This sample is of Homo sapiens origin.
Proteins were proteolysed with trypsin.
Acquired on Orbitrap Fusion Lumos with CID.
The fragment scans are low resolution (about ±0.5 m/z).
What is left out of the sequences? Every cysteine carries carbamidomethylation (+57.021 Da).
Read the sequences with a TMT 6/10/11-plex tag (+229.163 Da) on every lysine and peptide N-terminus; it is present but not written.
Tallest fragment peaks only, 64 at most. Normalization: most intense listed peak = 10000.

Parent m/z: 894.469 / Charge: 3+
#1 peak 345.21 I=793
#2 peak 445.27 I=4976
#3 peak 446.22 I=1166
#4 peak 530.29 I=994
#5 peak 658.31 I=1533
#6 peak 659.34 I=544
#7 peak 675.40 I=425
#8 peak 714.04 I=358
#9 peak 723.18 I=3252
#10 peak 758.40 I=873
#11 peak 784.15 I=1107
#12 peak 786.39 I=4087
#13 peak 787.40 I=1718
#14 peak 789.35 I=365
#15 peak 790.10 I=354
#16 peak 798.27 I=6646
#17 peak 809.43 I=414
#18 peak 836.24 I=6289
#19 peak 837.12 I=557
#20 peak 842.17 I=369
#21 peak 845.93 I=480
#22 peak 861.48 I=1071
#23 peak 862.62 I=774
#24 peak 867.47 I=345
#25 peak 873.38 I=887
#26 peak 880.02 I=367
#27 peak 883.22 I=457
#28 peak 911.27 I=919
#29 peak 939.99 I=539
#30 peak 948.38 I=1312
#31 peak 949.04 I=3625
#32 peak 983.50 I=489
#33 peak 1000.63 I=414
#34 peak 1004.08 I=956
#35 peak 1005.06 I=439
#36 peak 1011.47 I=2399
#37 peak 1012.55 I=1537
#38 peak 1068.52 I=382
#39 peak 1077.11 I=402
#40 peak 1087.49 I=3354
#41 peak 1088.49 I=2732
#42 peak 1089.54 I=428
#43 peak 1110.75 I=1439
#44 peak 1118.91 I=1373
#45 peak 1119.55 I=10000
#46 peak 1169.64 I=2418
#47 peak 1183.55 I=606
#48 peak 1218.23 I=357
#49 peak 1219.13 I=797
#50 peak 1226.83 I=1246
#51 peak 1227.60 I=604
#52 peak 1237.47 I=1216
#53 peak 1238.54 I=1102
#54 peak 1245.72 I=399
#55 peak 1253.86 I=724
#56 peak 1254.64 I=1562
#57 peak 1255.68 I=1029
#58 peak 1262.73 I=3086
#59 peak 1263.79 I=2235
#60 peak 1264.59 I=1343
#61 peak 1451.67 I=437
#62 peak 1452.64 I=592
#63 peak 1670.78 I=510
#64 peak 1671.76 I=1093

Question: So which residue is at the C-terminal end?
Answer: Arginine [R].

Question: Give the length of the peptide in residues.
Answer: Residues: 21.

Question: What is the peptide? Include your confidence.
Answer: DGQQQPQPEKPESTLDGAAAR
Certainty: 99%
Other contenders: n/a

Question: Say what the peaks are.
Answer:
* 1119.55 = b16^2
* 798.27 = b10^2
* 836.24 = y14^2
* 445.27 = y5
* 786.39 = b5
* 1087.49 = y11
* 723.18 = y12^2
* 1088.49 = y11 isotope
* 1011.47 = b7
* 1254.64 = b20^2
* 658.31 = b4
* 948.38 = y16^2
* 1237.47 = b9
* 446.22 = y5 isotope
* 1238.54 = b9 isotope
* 861.48 = y9
* 530.29 = b3
* 911.27 = b12^2
* 758.40 = a5
* 345.21 = b1
* 1183.55 = b18^2
* 659.34 = b4 isotope
* 1670.78 = y14
* 983.50 = a7
* 675.40 = y17^3
* 714.04 = y12-H2O^2

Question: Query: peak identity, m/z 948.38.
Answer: That's y16^2 at m/z 948.38, in other words the last 16 residues (PQPEKPESTLDGAAAR), charge 2+.

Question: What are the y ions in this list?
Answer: y5, y9, y11, y12, y14, y16 and y17.

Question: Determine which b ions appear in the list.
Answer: b1, b3, b4, b5, b7, b9, b10, b12, b16, b18 and b20.